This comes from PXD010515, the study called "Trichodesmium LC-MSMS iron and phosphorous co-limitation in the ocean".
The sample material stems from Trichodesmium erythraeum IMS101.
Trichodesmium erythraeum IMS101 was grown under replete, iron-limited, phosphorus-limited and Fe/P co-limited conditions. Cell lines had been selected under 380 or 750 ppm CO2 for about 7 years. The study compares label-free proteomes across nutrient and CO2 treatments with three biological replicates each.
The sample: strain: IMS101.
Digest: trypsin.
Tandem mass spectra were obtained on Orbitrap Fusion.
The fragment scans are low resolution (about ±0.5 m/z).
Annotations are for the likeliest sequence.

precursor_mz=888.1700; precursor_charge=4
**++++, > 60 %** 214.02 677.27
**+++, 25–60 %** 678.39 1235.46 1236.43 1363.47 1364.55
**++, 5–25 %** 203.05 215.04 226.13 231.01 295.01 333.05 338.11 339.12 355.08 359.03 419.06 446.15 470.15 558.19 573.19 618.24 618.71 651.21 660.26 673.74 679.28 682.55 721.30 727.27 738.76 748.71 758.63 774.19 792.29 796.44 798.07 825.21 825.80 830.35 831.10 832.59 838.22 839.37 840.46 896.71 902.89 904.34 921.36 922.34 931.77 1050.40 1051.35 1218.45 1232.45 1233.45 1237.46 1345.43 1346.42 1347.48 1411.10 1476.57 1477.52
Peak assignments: 295.01 b2, 338.11 y2, 339.12 y5²⁺, 618.24 y10²⁺, 660.26 y5-NH3, 677.27 y5, 678.39 y5 iso1, 738.76 y12²⁺, 792.29 y6, 904.34 y7-NH3, 921.36 y7, 1050.40 y8, 1051.35 y8 iso1, 1218.45 y10-NH3, 1235.46 y10, 1363.47 y11, 1364.55 y11 iso1, 1411.10 y24²⁺, 1476.57 y12
Sequence: FM(+15.99)QGYSPQEDKTSIFNALIQGQEEDPNKYR
Assignment confidence: 0.90
Competing matches: -
Elemental formula: C155H233N41O53S
Calculated monoisotopic mass: 3548.6518 Da
Explained intensity: 42%
Cleavages seen: 10 of 29
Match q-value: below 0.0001
Source protein: Protein Thf1 (thf1, Q116P5)
Organism: Trichodesmium erythraeum
Neutral mass: 3548.651 Da